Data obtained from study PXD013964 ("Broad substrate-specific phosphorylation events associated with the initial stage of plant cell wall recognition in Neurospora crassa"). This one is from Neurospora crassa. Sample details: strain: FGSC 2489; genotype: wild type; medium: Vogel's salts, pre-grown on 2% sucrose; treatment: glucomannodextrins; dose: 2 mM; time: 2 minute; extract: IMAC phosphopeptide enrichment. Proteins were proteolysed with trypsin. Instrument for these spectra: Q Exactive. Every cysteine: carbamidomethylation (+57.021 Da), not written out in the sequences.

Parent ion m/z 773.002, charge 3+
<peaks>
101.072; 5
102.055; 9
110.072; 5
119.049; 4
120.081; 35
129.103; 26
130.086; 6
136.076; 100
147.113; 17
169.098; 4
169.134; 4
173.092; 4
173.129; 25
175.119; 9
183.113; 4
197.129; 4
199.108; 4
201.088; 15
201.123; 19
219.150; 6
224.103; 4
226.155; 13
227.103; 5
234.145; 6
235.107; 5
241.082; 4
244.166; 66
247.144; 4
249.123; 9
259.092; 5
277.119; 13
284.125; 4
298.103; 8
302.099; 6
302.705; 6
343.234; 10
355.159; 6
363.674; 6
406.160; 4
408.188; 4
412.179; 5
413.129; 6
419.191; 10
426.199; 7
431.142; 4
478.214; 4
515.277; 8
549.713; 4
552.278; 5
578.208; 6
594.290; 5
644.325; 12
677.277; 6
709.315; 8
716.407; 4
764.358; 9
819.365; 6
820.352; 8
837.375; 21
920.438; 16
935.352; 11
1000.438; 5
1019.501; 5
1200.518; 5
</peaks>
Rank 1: (+42.01)-AS(+79.97)DKPADQYAEVFEEGDVPK
Confidence: near certain
Competing matches: none
Calculated mass: 2315.9835 Da; Share of listed intensity explained: 75%; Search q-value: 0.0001; From protein: Pyruvate carboxylase (suc, Q7SHV6); Position in protein: 2-21; Species: Neurospora crassa
Fragment matches: 136.076 Y immonium, 244.166 y2, 120.081 F immonium, 129.103 y1-H2O, 837.375 b8-H3PO4, 147.113 y1, 920.438 y8, 201.088 internal-AE, 277.119 internal-FE, 226.155 y2-H2O, 644.325 y6, 935.352 b8, 343.234 y3, 419.191 b8-H3PO4++, 249.123 internal-FE-CO, 102.055 E immonium, 298.103 b3-H3PO4, 709.315 b7-H3PO4, 426.199 b4-H3PO4, 130.086 y1-NH3, 219.150 internal-VF-CO, 302.099 internal-EGD, 355.159 b7-H3PO4++, 594.290 b6-H3PO4, 101.072 Q immonium, 1200.518 b11-H3PO4, 259.092 internal-EE, 1019.501 y9, 1000.438 b9-H3PO4, 235.107 internal-YA, 406.160 internal-FEE, 169.098 internal-PA, 169.134 internal-VP-CO, 241.082 internal-EE-H2O, 284.125 internal-PAD, 549.713 b9++, 173.092 internal-AE-CO, 431.142 internal-EEGD, 197.129 internal-VP, 247.144 internal-VF